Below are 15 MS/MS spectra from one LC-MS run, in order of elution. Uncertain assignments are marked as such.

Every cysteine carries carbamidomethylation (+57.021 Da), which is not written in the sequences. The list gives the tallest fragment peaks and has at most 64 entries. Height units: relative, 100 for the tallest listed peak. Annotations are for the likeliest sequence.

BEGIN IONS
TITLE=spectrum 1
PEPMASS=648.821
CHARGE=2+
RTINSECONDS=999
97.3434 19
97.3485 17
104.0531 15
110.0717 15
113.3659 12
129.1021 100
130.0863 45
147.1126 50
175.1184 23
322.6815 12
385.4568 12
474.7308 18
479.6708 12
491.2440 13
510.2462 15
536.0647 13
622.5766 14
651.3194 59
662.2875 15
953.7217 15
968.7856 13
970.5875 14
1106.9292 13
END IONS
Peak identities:
* 147.1126 = y1
* 651.3194 = b5
* 474.7308 = b8²⁺
* 510.2462 = b9²⁺
* 129.1021 = y1-H2O
* 130.0863 = y1-NH3
* 104.0531 = imm. M
* 110.0717 = imm. H
Candidate peptides:
1. LHREDPEAAMK	good, 90%
Observed mass: 1295.627 Da

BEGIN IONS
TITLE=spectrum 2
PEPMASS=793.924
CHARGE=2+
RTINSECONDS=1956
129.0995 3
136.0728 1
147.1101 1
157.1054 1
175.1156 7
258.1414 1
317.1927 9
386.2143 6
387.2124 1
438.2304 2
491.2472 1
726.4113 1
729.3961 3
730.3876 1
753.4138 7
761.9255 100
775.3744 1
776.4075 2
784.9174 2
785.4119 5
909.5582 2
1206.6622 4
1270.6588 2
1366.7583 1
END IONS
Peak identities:
* 175.1156 = y1
* 317.1927 = y3
* 1270.6588 = b13
* 1206.6622 = b13-CH4SO
* 761.9255 = p-CH4SO²⁺
* 784.9174 = p-H2O²⁺
* 785.4119 = p-NH3²⁺
Candidate peptides:
1. RVAVIGAGNVAM(+15.99)DAAR	tentative, 60%
Observed mass: 1585.833 Da

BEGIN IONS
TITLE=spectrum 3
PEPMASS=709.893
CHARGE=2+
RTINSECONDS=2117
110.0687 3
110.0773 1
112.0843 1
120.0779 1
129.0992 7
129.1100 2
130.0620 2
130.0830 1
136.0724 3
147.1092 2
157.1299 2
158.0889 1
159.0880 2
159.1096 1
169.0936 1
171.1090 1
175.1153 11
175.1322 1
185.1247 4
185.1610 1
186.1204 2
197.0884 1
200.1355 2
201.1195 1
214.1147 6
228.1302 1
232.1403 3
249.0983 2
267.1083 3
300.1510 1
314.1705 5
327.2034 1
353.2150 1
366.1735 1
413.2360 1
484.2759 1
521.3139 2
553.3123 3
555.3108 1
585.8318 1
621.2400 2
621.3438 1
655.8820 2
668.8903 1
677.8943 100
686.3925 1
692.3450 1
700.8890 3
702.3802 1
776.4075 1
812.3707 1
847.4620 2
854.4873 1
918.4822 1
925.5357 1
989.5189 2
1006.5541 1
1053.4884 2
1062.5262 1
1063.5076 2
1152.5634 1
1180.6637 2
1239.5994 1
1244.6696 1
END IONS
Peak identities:
* 1006.5541 = y9
* 553.3123 = y10²⁺
* 314.1705 = b3
* 413.2360 = b4
* 484.2759 = b5
* 555.3108 = b6
* 1244.6696 = b12
* 776.4075 = y6-NH3
* 847.4620 = y7-NH3
* 918.4822 = y8-NH3
* 989.5189 = y9-NH3
* 521.3139 = y10-CH4SO²⁺
* 1180.6637 = b12-CH4SO
* 677.8943 = p-CH4SO²⁺
* 700.8890 = p-H2O²⁺
Candidate peptides:
1. LAEVAAATM(+15.99)TLRR	good, 90%
Observed mass: 1417.771 Da

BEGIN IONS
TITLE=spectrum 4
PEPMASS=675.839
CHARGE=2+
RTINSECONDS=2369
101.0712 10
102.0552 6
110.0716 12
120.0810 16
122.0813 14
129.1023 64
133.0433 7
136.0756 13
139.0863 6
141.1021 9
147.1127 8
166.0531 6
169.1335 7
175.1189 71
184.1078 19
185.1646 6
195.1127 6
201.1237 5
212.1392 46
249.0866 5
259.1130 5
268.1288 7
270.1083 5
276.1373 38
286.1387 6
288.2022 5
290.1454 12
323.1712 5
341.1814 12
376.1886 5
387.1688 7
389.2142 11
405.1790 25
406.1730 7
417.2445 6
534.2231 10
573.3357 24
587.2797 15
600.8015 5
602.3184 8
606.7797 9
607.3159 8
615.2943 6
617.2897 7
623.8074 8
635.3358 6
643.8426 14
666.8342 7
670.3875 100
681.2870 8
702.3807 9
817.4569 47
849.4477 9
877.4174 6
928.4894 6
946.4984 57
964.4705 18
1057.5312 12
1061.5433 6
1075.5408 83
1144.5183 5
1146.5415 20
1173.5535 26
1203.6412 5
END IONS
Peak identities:
* 175.1189 = y1
* 290.1454 = y2
* 389.2142 = y3
* 573.3357 = y5
* 670.3875 = y6
* 817.4569 = y7
* 946.4984 = y8
* 1075.5408 = y9
* 1203.6412 = y10
* 602.3184 = y10²⁺
* 276.1373 = b2
* 405.1790 = b3
* 534.2231 = b4
* 681.2870 = b5
* 928.4894 = y8-H2O
* 1057.5312 = y9-H2O
* 212.1392 = b2-CH4SO
* 259.1130 = b2-NH3
* 341.1814 = b3-CH4SO
* 387.1688 = b3-H2O
* 617.2897 = b5-CH4SO
* 643.8426 = p-CH4SO²⁺
* 666.8342 = p-H2O²⁺
* 102.0552 = imm. E
* 120.0810 = imm. F
Candidate peptides:
1. M(+15.99)KEEFPAIVDR	firm, 99%
Observed mass: 1349.663 Da

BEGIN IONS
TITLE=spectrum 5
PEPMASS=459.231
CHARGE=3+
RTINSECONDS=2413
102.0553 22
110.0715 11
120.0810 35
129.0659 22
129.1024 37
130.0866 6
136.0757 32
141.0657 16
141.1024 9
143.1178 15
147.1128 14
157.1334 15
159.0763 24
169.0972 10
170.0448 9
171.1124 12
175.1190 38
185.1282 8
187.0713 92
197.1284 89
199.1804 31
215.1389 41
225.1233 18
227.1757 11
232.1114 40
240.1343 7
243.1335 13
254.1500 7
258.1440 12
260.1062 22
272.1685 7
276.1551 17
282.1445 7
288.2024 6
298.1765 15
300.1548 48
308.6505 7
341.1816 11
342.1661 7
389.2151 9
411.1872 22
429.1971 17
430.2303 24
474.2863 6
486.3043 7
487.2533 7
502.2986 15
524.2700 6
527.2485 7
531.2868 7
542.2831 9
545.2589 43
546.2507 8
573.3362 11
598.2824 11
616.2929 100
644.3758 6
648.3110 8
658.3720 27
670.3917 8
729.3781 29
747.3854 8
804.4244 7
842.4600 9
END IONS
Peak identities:
* 175.1190 = y1
* 389.2151 = b4
* 502.2986 = b5
* 670.3917 = b7
* 102.0553 = imm. E
* 120.0810 = imm. F
Candidate peptides:
1. FAAVIPACNEAGR	tentative, 55%
Observed mass: 1374.671 Da

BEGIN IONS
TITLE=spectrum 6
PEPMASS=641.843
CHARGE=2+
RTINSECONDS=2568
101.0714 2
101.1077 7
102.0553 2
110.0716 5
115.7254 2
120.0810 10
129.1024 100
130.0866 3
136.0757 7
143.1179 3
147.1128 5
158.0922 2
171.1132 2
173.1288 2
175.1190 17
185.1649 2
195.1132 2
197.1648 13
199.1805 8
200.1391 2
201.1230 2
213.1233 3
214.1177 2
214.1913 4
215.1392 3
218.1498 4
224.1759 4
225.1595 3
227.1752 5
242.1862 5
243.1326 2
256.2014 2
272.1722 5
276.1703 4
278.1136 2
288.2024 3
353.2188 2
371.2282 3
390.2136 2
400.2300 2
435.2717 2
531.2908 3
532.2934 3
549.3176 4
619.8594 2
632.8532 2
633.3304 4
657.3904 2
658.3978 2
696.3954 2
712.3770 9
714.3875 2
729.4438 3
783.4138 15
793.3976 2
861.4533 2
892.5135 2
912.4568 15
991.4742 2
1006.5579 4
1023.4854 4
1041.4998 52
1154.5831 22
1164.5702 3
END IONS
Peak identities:
* 175.1190 = y1
* 288.2024 = y2
* 435.2717 = y3
* 549.3176 = y4
* 712.3770 = y5
* 783.4138 = y6
* 912.4568 = y7
* 1041.4998 = y8
* 1154.5831 = y9
* 242.1862 = b2
* 371.2282 = b3
* 158.0922 = y1-NH3
* 1023.4854 = y8-H2O
* 224.1759 = b2-H2O
* 225.1595 = b2-NH3
* 353.2188 = b3-H2O
* 101.1077 = a1
* 214.1913 = a2
* 633.3304 = p-NH3²⁺
* 215.1392 = internal-IE-CO
* 243.1326 = internal-IE
* 278.1136 = internal-YN
* 102.0553 = imm. E
* 120.0810 = imm. F
* 136.0757 = imm. Y
Candidate peptides:
1. KIEEAYNFIR	firm, 99%
Observed mass: 1281.671 Da

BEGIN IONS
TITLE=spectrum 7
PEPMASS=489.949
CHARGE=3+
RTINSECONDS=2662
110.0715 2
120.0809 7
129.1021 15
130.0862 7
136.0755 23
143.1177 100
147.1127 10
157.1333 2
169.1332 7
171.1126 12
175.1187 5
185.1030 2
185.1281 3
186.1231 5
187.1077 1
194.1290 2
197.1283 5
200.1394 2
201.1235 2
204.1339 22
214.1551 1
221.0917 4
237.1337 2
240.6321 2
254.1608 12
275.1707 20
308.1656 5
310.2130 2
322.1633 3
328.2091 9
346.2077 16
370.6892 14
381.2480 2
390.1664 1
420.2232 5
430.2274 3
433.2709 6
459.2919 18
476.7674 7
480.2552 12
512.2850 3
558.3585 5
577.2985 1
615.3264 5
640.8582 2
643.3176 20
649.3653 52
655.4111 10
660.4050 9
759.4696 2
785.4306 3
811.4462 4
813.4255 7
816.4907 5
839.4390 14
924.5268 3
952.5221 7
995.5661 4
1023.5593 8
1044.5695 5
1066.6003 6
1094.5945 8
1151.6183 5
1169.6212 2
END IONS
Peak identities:
* 147.1127 = y1
* 204.1339 = y2
* 275.1707 = y3
* 346.2077 = y4
* 459.2919 = y5
* 558.3585 = y6
* 655.4111 = y7
* 328.2091 = y7²⁺
* 1044.5695 = y10
* 649.3653 = y12²⁺
* 171.1126 = b2
* 813.4255 = b7
* 129.1021 = y1-H2O
* 130.0862 = y1-NH3
* 186.1231 = y2-H2O
* 187.1077 = y2-NH3
* 640.8582 = y12-NH3²⁺
* 143.1177 = a2
* 785.4306 = a7
* 157.1333 = internal-LA-CO
* 169.1332 = internal-PV-CO
* 185.1281 = internal-LA
* 197.1283 = internal-PV
* 254.1608 = internal-PR
* 310.2130 = internal-PVL
* 381.2480 = internal-PVLA
* 390.1664 = internal-PEY
* 480.2552 = internal-PRPE
* 643.3176 = internal-PRPEY
* 136.0755 = imm. Y
Candidate peptides:
1. GIPRPEYPVLAAGK	firm, 99%
Observed mass: 1466.825 Da

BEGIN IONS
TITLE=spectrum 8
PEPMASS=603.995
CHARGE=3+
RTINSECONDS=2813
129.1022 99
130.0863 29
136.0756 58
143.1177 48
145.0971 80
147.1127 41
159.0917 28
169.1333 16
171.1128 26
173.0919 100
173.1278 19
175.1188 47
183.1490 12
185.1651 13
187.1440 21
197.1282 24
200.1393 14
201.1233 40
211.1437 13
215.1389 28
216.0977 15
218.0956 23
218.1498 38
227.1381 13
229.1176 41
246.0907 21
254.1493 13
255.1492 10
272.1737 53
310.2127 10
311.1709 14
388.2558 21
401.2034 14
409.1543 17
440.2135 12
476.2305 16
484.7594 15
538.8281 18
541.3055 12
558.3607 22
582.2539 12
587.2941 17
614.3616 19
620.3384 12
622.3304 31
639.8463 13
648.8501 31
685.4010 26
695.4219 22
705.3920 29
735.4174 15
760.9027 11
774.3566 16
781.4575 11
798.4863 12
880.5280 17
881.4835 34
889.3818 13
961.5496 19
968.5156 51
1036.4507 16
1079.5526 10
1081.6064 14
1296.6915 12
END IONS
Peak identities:
* 147.1127 = y1
* 218.1498 = y2
* 388.2558 = y4
* 558.3607 = y6
* 695.4219 = y7
* 881.4835 = y9
* 968.5156 = y10
* 484.7594 = y10²⁺
* 1081.6064 = y11
* 541.3055 = y11²⁺
* 620.3384 = y13²⁺
* 1296.6915 = y14
* 648.8501 = y14²⁺
* 705.3920 = y15²⁺
* 173.0919 = b2
* 401.2034 = b4
* 129.1022 = y1-H2O
* 130.0863 = y1-NH3
* 200.1393 = y2-H2O
* 201.1233 = y2-NH3
* 639.8463 = y14-H2O²⁺
* 760.9027 = y16-H2O²⁺
* 254.1493 = b3-H2O
* 145.0971 = a2
* 143.1177 = internal-AV-CO
* 171.1128 = internal-AV
* 187.1440 = internal-TL-CO
* 197.1282 = internal-TL-H2O
* 215.1389 = internal-TL
* 216.0977 = internal-GGT
* 229.1176 = internal-VE
Candidate peptides:
1. TAVELGGTLSGEHGIGIAK	firm, 99%
Observed mass: 1808.963 Da

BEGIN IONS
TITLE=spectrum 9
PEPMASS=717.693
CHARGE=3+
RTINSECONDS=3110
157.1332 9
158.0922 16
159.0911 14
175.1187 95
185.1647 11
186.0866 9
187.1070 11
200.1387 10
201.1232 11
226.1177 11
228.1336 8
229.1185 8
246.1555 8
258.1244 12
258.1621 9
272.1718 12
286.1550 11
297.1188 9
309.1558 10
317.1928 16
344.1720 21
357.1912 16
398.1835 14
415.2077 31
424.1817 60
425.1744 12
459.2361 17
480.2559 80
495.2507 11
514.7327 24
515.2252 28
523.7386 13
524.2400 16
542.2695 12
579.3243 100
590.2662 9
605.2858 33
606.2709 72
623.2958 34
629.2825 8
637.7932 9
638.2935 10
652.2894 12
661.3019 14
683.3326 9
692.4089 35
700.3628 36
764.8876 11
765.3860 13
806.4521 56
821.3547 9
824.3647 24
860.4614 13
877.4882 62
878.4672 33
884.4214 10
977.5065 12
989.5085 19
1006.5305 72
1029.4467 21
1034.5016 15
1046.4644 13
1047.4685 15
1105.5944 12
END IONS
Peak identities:
* 175.1187 = y1
* 246.1555 = y2
* 317.1928 = y3
* 480.2559 = y4
* 579.3243 = y5
* 692.4089 = y6
* 806.4521 = y7
* 877.4882 = y8
* 1006.5305 = y9
* 1105.5944 = y10
* 764.8876 = y14²⁺
* 226.1177 = b2
* 623.2958 = b5
* 1046.4644 = b9
* 523.7386 = b9²⁺
* 637.7932 = b11²⁺
* 158.0922 = y1-NH3
* 860.4614 = y8-NH3
* 989.5085 = y9-NH3
* 495.2507 = y9-NH3²⁺
* 459.2361 = b4-NH3
* 605.2858 = b5-H2O
* 606.2709 = b5-NH3
* 1029.4467 = b9-NH3
* 514.7327 = b9-H2O²⁺
* 515.2252 = b9-NH3²⁺
* 629.2825 = b11-NH3²⁺
* 186.0866 = internal-AN
* 200.1387 = internal-NL-CO
* 201.1232 = internal-VE-CO
* 228.1336 = internal-NL
* 229.1185 = internal-VE
* 309.1558 = internal-PPN
* 398.1835 = internal-HLM(+15.99)
* 424.1817 = internal-PPND
* 652.2894 = internal-PPNDVE
* 524.2400 = b9²⁺ iso1
* 638.2935 = b11²⁺ iso1
* 765.3860 = y14²⁺ iso1
* 1047.4685 = b9 iso1
Candidate peptides:
1. QPHLM(+15.99)PPNDVEANLVYAAR	firm, 99%
Observed mass: 2150.057 Da

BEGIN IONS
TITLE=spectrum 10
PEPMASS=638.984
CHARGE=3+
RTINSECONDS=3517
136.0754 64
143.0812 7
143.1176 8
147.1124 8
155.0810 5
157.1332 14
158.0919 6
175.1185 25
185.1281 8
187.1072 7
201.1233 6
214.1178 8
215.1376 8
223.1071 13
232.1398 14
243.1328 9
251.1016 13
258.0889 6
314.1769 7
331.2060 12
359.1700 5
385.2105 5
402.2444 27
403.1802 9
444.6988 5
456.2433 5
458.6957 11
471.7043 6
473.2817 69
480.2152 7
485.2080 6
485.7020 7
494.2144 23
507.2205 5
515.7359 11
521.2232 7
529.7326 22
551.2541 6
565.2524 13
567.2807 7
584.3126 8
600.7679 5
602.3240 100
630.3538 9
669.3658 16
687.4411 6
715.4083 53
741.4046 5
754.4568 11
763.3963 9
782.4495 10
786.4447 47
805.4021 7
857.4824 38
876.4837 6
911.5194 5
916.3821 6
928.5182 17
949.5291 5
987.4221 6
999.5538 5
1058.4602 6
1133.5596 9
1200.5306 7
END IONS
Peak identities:
* 175.1185 = y1
* 232.1398 = y2
* 331.2060 = y3
* 402.2444 = y4
* 473.2817 = y5
* 602.3240 = y6
* 715.4083 = y7
* 786.4447 = y8
* 857.4824 = y9
* 928.5182 = y10
* 999.5538 = y11
* 251.1016 = b2
* 916.3821 = b7
* 458.6957 = b7²⁺
* 987.4221 = b8
* 494.2144 = b8²⁺
* 1058.4602 = b9
* 529.7326 = b9²⁺
* 565.2524 = b10²⁺
* 1200.5306 = b11
* 600.7679 = b11²⁺
* 158.0919 = y1-NH3
* 584.3126 = y6-H2O
* 385.2105 = y8-NH3²⁺
* 485.2080 = b8-H2O²⁺
* 485.7020 = b8-NH3²⁺
* 521.2232 = b9-NH3²⁺
* 223.1071 = a2
* 143.0812 = internal-AA
* 157.1332 = internal-AI-CO
* 185.1281 = internal-AI
* 214.1178 = internal-AAA
* 215.1376 = internal-IE-CO
* 243.1328 = internal-IE
* 136.0754 = imm. Y
Candidate peptides:
1. YSFKM(+15.99)DQAAAAIEAAVGR	firm, 99%
Observed mass: 1913.930 Da

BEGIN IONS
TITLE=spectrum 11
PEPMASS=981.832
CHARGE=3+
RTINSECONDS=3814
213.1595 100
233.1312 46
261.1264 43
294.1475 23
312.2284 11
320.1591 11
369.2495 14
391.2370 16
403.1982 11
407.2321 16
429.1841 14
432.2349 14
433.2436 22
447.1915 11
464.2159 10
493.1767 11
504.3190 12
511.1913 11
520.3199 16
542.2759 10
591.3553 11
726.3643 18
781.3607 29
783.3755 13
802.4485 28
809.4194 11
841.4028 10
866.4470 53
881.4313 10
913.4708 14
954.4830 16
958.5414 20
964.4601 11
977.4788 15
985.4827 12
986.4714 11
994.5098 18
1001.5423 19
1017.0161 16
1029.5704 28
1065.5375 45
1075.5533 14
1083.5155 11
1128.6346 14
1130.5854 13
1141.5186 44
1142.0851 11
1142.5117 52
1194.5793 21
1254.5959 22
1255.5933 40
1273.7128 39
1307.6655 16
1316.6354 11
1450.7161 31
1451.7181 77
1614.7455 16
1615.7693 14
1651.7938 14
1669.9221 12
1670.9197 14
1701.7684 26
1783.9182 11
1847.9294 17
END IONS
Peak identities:
* 294.1475 = y2
* 407.2321 = y3
* 520.3199 = y4
* 591.3553 = y5
* 809.4194 = y7
* 866.4470 = y8
* 994.5098 = y9
* 1065.5375 = y10
* 1194.5793 = y11
* 1307.6655 = y12
* 1651.7938 = y16
* 1847.9294 = y18
* 1017.0161 = y20²⁺
* 1316.6354 = y25²⁺
* 213.1595 = b2
* 312.2284 = b3
* 369.2495 = b4
* 802.4485 = y8-CH4SO
* 977.4788 = y9-NH3
* 1001.5423 = y10-CH4SO
* 1130.5854 = y11-CH4SO
* 1783.9182 = y18-CH4SO
* 320.1591 = internal-VGY
* 403.1982 = internal-SMAL
* 464.2159 = internal-YDGK
Candidate peptides:
1. IVVGYTYDGKPVTAGDLEAQGSMALLM(+15.99)K	firm, 99%
Observed mass: 2942.474 Da

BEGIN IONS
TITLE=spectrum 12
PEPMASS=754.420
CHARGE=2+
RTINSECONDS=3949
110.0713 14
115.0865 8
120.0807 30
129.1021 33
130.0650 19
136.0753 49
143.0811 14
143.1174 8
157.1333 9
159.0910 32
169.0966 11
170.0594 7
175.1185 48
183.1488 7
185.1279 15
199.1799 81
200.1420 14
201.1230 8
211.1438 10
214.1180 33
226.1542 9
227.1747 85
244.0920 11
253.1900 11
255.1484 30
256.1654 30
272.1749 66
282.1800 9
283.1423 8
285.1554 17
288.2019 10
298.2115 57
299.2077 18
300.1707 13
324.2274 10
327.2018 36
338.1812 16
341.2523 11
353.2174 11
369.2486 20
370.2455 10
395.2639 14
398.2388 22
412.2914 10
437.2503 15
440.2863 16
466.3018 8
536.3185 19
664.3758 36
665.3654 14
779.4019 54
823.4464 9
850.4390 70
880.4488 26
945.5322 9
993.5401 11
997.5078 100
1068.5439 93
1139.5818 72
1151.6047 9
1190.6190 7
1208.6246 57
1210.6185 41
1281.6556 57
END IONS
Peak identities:
* 175.1185 = y1
* 338.1812 = y2
* 437.2503 = y3
* 536.3185 = y4
* 665.3654 = y5
* 779.4019 = y6
* 850.4390 = y7
* 997.5078 = y8
* 1068.5439 = y9
* 1139.5818 = y10
* 1210.6185 = y11
* 1281.6556 = y12
* 227.1747 = b2
* 298.2115 = b3
* 369.2486 = b4
* 440.2863 = b5
* 199.1799 = a2
* 341.2523 = a4
* 412.2914 = a5
* 115.0865 = internal-AA-CO
* 143.0811 = internal-AA
* 157.1333 = internal-LA-CO
* 185.1279 = internal-LA
* 214.1180 = internal-AAA
* 244.0920 = internal-NE
* 256.1654 = internal-LAA
* 285.1554 = internal-AAAA
* 327.2018 = internal-LAAA
* 120.0807 = imm. F
* 136.0753 = imm. Y
Candidate peptides:
1. LLAAAAFANEVVYR	firm, 99%
Observed mass: 1506.825 Da

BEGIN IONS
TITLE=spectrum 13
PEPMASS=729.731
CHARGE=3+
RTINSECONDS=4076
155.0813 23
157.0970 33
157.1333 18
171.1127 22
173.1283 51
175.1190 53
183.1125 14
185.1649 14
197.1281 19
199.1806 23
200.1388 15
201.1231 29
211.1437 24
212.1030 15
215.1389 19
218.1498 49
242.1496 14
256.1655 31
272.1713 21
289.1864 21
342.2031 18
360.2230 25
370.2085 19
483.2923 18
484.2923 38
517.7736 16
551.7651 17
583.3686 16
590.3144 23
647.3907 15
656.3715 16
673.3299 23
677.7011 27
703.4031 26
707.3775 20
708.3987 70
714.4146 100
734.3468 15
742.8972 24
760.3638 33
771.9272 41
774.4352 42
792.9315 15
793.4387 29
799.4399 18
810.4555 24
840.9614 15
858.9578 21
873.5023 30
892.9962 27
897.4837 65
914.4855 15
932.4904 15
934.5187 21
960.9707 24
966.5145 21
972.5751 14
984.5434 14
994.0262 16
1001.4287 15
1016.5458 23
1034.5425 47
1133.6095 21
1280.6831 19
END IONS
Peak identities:
* 218.1498 = y2
* 289.1864 = y3
* 360.2230 = y4
* 590.3144 = y6
* 703.4031 = y7
* 774.4352 = y8
* 873.5023 = y9
* 972.5751 = y10
* 714.4146 = y14²⁺
* 771.9272 = y15²⁺
* 892.9962 = y17²⁺
* 966.5145 = y18²⁺
* 677.7011 = y19³⁺
* 157.0970 = b2
* 256.1655 = b3
* 760.3638 = b7
* 551.7651 = b10²⁺
* 707.3775 = b13²⁺
* 742.8972 = b14²⁺
* 799.4399 = b15²⁺
* 914.4855 = b17²⁺
* 200.1388 = y2-H2O
* 201.1231 = y2-NH3
* 934.5187 = y18-CH4SO²⁺
* 840.9614 = b16-H2O²⁺
* 708.3987 = p-CH4SO³⁺
Candidate peptides:
1. GVVM(+15.99)NKDARDIVVALTEAAAK	firm, 99%
Observed mass: 2186.171 Da
Probably mixed in: GIPGGTDFYFVHSYYIVPR, 3+, precursor 730.03. Ions: b2 171.1127, y1 175.1190, y2 272.1713, y5 647.3907, y6 810.4555, y7 897.4837, y8 1034.5425, y9 1133.6095, y10 1280.6831

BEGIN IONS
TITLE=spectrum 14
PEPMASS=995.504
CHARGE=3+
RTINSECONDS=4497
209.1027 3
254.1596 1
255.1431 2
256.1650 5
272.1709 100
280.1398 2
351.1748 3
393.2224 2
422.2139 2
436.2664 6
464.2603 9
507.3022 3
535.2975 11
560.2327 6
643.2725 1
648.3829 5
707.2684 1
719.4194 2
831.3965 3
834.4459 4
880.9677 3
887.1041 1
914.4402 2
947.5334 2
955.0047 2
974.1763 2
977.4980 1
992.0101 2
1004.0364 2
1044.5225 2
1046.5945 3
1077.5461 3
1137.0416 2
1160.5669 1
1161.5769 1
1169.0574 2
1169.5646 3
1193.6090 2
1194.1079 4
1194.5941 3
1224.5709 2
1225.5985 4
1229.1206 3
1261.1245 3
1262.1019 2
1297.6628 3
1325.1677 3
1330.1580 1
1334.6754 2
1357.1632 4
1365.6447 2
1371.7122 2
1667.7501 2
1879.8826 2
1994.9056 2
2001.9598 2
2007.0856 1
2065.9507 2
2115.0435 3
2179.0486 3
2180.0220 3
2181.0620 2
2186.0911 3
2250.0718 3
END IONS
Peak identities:
* 272.1709 = y2
* 831.3965 = y7
* 1224.5709 = y10
* 1169.0574 = y21²⁺
* 1225.5985 = y22²⁺
* 1261.1245 = y23²⁺
* 256.1650 = b3
* 464.2603 = b5
* 535.2975 = b6
* 648.3829 = b7
* 719.4194 = b8
* 834.4459 = b9
* 947.5334 = b10
* 1046.5945 = b11
* 880.9677 = b18²⁺
* 1004.0364 = b20²⁺
* 1077.5461 = b21²⁺
* 1357.1632 = b26²⁺
* 254.1596 = y2-H2O
* 255.1431 = y2-NH3
* 914.4402 = y8-CH4SO
* 1160.5669 = y10-CH4SO
* 1193.6090 = y22-CH4SO²⁺
* 1229.1206 = y23-CH4SO²⁺
* 436.2664 = a5
* 507.3022 = a6
* 209.1027 = internal-AH
* 280.1398 = internal-AAH
* 351.1748 = internal-AAAH
* 393.2224 = internal-AHAL
* 560.2327 = internal-PEAFD
* 1161.5769 = y10-CH4SO iso1
* 1169.5646 = y21²⁺ iso1
* 1194.1079 = y22-CH4SO²⁺ iso1
Candidate peptides:
1. IAAAHALADLVGDRLSADFVM(+15.99)PEAFDPR	good, 90%
Observed mass: 2983.490 Da

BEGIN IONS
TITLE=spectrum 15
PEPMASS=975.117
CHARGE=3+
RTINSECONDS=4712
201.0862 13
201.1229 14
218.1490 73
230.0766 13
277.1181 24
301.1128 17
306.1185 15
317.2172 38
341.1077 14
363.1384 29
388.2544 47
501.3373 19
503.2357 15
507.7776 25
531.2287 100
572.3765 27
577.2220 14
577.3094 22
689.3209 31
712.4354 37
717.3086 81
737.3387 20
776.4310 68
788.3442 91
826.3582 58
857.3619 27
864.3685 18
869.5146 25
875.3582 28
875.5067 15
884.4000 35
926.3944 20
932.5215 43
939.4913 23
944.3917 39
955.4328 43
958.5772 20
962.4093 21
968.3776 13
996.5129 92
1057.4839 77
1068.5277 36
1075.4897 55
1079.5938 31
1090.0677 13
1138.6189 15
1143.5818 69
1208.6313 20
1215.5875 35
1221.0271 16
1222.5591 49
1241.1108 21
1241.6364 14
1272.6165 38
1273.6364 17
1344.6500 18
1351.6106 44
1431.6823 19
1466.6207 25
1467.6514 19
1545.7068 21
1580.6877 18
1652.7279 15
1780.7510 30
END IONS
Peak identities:
* 218.1490 = y2
* 317.2172 = y3
* 388.2544 = y4
* 501.3373 = y5
* 572.3765 = y6
* 776.4310 = y8
* 939.4913 = y9
* 996.5129 = y10
* 1143.5818 = y11
* 1272.6165 = y12
* 306.1185 = b3
* 363.1384 = b4
* 531.2287 = b6
* 717.3086 = b7
* 788.3442 = b8
* 962.4093 = b10
* 1075.4897 = b11
* 1222.5591 = b12
* 1351.6106 = b13
* 1466.6207 = b14
* 826.3582 = b16²⁺
* 1780.7510 = b17
* 201.1229 = y2-NH3
* 712.4354 = y8-CH4SO
* 932.5215 = y10-CH4SO
* 1208.6313 = y12-CH4SO
* 857.3619 = b9-H2O
* 944.3917 = b10-H2O
* 1057.4839 = b11-H2O
* 503.2357 = a6
* 201.0862 = internal-AE
* 230.0766 = internal-DN
* 277.1181 = internal-FE
* 301.1128 = internal-DNA
Candidate peptides:
1. (-17.03)-QGHGPAWASSLFEDNAEFGYGM(+15.99)ALAVAK	firm, 99%
Observed mass: 2922.329 Da

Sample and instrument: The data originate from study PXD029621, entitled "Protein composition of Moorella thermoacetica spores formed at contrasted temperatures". Source species: Moorella thermoacetica ATCC 39073. Recorded for this sample: strain: ATCC 39073; material: spores; treatment: sporulation at 55 °C; medium: meat liver agar; extract: total spore protein extract. Peptides were produced with trypsin as the protease. Spectra were recorded on Exactive Plus using HCD fragmentation.